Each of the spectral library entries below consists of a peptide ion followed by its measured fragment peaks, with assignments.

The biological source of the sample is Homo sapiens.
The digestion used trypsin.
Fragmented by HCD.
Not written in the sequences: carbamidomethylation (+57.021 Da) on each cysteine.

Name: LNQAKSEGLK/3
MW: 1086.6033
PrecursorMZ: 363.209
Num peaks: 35
129.103 100 y1-H2O
130.086 28 y1-NH3
132.077 8
139.204 4
141.102 5
142.689 5
142.880 5
147.113 56 y1
147.122 5
149.024 79
183.113 36
200.140 11 a2
211.108 31 b2-NH3
214.334 5
226.083 17
228.135 41 b2
243.110 34 internal-NQ
259.910 7
314.144 10 internal-NQA
317.219 52 y3
338.809 9
339.808 32
344.798 10
345.088 8
345.984 17
398.214 8
422.242 16
479.255 11 y9-NH3 2+
487.767 31 y9 2+
514.741 7
533.295 85 y5
661.388 13 y6
662.370 8
732.429 41 y7
854.216 8
Certainty: 99%

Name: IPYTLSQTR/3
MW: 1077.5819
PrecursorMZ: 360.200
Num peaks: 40
120.082 46
129.053 16
129.103 31
130.087 14
136.077 35 imm(Y)
147.114 19
175.120 23 y1
183.150 9 a2
211.145 20 b2
233.129 67
235.671 18
253.142 100
258.156 8 y2-H2O
260.197 15
261.124 36
276.167 20 y2
282.151 20
284.010 41
301.141 15
310.829 19
316.504 22
344.161 19 internal-PYT-H2O
362.173 33 internal-PYT
386.216 24 y3-H2O
387.202 7 y3-NH3
403.156 16
445.191 26
457.244 18 b4-H2O
465.248 14
467.202 14
470.336 24
473.249 31 y4-H2O
491.263 32 y4
494.273 20
586.334 22 y5-H2O
604.341 15 y5
687.383 71 y6-H2O
705.392 36 y6
850.444 33 y7-H2O
868.454 15 y7
Certainty: 90%